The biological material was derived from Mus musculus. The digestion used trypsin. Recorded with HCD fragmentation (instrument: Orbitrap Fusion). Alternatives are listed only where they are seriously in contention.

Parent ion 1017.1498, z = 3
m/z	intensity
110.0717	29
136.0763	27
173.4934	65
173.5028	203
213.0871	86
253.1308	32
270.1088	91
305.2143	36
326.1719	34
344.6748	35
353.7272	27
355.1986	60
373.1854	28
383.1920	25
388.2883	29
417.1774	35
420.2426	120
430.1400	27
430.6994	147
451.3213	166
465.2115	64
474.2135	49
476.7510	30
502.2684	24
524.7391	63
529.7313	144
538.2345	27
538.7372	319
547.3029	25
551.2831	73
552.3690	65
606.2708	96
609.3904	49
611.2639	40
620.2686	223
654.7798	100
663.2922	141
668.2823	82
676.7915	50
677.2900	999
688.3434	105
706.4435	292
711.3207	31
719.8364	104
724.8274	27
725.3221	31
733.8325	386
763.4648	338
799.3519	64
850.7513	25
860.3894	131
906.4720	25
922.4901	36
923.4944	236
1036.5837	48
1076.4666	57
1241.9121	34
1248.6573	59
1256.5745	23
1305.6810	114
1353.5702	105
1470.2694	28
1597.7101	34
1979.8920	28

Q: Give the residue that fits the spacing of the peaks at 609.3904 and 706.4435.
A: Peak-to-peak difference 97.0531; matches proline (P), residue mass 97.0528.

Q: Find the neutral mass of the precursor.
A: 3048.428 Da, obtained as 3 × (m/z − 1.00728).

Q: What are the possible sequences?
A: {"[TMTpro]-DMHGDSEYNIMFGPDIC[Carbamidomethyl]GPGTK[TMTpro]": "firm, 99%"}

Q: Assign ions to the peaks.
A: 451.3213 y_1+, 552.3690 y_2+, 609.3904 y_3+, 706.4435 y_4+, 353.7272 y_4++, 763.4648 y_5+, 923.4944 y_6+, 1036.5837 y_7+, 1248.6573 y_9+, 1305.6810 y_10+, 420.2426 b_1+, 551.2831 b_2+, 688.3434 b_3+, 344.6748 b_3++, 373.1854 b_4++, 860.3894 b_5+, 430.6994 b_5++, 474.2135 b_6++, 1076.4666 b_7+, 538.7372 b_7++, 620.2686 b_8++, 1353.5702 b_9+, 677.2900 b_9++, 733.8325 b_10++, 1597.7101 b_11+, 799.3519 b_11++, 906.4720 y_6-NH3+, 465.2115 b_6-H2O++, 529.7313 b_7-H2O++, 611.2639 b_8-H2O++, 668.2823 b_9-H2O++, 724.8274 b_10-H2O++, 725.3221 b_10-NH3++, 213.0871 int PD, 270.1088 int GPD, 326.1719 int PDI, 383.1920 int GPDI, 417.1774 int FGPD, 110.0717 imm(H), 136.0763 imm(Y), 305.2143 cleaved tag

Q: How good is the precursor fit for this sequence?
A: Theoretical m/z = 1017.1498, thus error = 0.0 ppm.

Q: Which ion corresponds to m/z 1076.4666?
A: m/z: 1076.4666 | Ion: b_7+ | Description: the first 7 residues (DMHGDSE), charge 1+

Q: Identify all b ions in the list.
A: b1, b2, b3, b4, b5, b6, b7, b8, b9, b10 and b11.

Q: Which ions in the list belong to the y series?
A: y1, y2, y3, y4, y5, y6, y7, y9 and y10.